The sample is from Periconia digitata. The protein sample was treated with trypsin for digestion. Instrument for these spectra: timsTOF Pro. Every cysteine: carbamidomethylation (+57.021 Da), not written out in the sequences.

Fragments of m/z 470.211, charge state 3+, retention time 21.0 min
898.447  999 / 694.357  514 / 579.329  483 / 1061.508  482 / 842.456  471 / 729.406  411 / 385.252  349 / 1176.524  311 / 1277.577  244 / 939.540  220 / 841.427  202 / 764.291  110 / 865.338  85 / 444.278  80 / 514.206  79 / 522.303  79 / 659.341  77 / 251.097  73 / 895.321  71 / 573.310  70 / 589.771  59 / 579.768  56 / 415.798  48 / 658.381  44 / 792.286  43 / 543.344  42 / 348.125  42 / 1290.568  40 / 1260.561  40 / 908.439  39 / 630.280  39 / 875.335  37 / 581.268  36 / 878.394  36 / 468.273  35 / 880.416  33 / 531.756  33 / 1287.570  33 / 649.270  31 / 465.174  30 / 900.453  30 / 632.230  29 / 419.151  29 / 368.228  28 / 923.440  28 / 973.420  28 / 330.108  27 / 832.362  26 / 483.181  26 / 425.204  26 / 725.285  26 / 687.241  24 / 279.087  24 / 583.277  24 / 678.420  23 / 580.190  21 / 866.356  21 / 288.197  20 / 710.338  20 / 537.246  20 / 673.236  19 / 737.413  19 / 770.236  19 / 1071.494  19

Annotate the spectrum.
288.197 = y2, 330.108 = b3-18, 348.125 = b3, 368.228 = y3-17, 385.252 = y3, 483.181 = internal-DYGF, 522.303 = y4, 579.329 = y5, 579.768 = y10-18(2+), 630.280 = y11-18(2+), 694.357 = y6, 841.427 = y7, 898.447 = y8, 1061.508 = y9, 1176.524 = y10, 1260.561 = y11-17, 1277.577 = y11

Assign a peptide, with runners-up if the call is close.
MTDYGFDGHPLR
Reliability: very strong

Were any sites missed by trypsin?
None.

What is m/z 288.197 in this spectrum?
The annotation at m/z 288.197 is y2, which stands for the last 2 residues (LR), charge 1+.